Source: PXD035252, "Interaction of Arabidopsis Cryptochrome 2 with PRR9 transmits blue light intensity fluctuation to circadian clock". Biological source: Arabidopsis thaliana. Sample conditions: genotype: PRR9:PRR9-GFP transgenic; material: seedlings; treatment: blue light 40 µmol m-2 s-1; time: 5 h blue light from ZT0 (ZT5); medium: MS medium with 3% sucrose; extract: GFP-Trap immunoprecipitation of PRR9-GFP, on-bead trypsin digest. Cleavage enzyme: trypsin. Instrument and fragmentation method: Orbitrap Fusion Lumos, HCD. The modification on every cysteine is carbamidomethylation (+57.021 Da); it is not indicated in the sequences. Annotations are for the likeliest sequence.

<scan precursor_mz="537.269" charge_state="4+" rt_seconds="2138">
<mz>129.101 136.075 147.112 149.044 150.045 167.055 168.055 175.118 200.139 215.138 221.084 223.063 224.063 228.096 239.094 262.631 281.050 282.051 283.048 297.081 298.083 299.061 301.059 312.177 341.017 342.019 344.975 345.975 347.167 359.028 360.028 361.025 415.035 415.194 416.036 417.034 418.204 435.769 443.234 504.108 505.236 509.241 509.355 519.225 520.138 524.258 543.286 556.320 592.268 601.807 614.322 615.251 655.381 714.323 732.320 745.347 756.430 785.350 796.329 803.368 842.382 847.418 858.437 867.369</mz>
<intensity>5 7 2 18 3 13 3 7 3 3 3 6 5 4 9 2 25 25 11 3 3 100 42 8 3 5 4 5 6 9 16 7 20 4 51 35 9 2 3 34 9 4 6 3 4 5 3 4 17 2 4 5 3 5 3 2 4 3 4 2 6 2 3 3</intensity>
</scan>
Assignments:
  175.12 y1 +R
  312.18 y2 +H
  524.26 y4 +PD
  262.63 y4++
  443.23 b8++
  136.08 Imm-Y
Sequence: VPNSHPRPPVYGYGTPDHR
Match confidence: 0.60
Observed mass: 2145.047 Da